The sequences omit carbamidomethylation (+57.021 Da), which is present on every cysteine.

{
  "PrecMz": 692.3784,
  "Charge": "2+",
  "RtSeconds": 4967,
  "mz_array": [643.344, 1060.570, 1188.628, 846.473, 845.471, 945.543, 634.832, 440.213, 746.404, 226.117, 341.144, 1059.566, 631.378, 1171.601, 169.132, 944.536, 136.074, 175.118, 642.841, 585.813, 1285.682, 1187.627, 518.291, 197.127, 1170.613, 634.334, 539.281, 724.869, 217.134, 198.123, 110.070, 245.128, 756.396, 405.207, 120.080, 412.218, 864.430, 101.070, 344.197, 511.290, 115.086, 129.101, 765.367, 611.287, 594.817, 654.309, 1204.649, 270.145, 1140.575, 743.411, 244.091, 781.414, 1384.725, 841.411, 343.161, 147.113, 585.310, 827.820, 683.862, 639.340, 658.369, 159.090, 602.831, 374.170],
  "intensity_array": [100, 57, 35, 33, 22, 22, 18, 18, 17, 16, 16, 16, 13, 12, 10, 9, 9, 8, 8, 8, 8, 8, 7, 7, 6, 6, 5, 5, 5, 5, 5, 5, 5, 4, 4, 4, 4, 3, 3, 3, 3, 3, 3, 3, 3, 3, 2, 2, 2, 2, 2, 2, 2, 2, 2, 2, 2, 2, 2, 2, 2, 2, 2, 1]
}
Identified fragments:
175.118  y1 +R
405.207  y3 +TE
518.291  y4 +L
631.378  y5 +I
746.404  y6 +D
845.471  y7 +V
944.536  y8 +V
1059.566  y9 +D
1187.627  y10 +Q
642.841  y11^2 +P
197.127  b2 +VP
440.213  b4 +QD
539.281  b5 +V
1170.613  y10-NH3
585.310  y10-H2O^2
634.334  y11-NH3^2
169.132  a2
412.218  a4
511.290  a5
683.862  prec-NH3^2
341.144  internal PQD
343.161  internal QDV
654.309  internal PQDVVD
101.070  immonium Q
Best hit: VPQDVVDILTER [very high, 99%]
PTMs: none; Elemental formula: C60H102N16O21; Monoisotopic mass: 1382.7405 Da; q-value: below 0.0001; Protein match: Alpha-galactosidase (TGME49_254880, S8FD94); Organism: Toxoplasma gondii; Order not shown by the fragments: T10-E11

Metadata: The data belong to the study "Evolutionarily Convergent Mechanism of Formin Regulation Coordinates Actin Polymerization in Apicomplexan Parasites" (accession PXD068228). The sample is from Toxoplasma gondii ME49. Sample details: strain: ME49; extract: in-gel tryptic digest. The protein sample was treated with trypsin for digestion. Acquired on Orbitrap Eclipse.